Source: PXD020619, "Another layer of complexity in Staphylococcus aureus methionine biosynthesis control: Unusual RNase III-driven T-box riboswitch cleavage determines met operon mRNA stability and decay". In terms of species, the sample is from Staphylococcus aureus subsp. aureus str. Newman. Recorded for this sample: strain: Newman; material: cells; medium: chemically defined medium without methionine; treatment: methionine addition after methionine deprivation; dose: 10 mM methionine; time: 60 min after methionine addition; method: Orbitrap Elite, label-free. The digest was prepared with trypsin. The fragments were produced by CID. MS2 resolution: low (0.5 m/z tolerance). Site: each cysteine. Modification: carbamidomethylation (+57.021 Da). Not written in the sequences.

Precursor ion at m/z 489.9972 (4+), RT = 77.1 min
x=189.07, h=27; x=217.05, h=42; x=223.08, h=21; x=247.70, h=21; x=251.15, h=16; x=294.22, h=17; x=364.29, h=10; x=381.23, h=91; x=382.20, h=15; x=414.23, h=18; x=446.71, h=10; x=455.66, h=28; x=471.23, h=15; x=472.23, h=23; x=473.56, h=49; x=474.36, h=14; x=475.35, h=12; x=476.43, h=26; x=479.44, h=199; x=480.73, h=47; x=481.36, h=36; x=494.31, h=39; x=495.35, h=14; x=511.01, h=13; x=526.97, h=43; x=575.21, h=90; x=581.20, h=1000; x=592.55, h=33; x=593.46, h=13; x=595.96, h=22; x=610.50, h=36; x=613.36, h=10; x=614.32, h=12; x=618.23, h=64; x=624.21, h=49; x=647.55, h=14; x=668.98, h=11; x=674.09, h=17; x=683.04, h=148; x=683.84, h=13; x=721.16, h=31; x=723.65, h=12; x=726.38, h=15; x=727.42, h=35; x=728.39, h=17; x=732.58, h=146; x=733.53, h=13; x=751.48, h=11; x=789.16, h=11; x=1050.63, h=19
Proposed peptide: SEYHEQYLKDAVLSFK [0.99]
Modifications: none; Elemental formula: C90H133N21O28; Calculated mass: 1955.9629 Da; Bonds covered: 7 of 15; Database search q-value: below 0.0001; Protein: 5-methyltetrahydropteroyltriglutamate--homocysteine methyltransferase (metE, A6QE38); Organism: Staphylococcus aureus; Observed mass: 1955.960 Da; Residues whose order the peaks leave open: Y3-H4, E5-Q6, Y7-A11, S14-K16
What each peak is:
a2: 189.07
b2: 217.05
y4²⁺: 247.70
y3: 381.23
y3 13C: 382.20
b11³⁺: 455.66
y4-H2O: 476.43
y4: 494.31
y4 13C: 495.35
y14-H2O³⁺ or y5-H2O: 575.21
y14³⁺: 581.20
y10²⁺: 592.55
y15³⁺: 624.21
b11²⁺: 683.04
y12²⁺: 721.16
b12²⁺: 732.58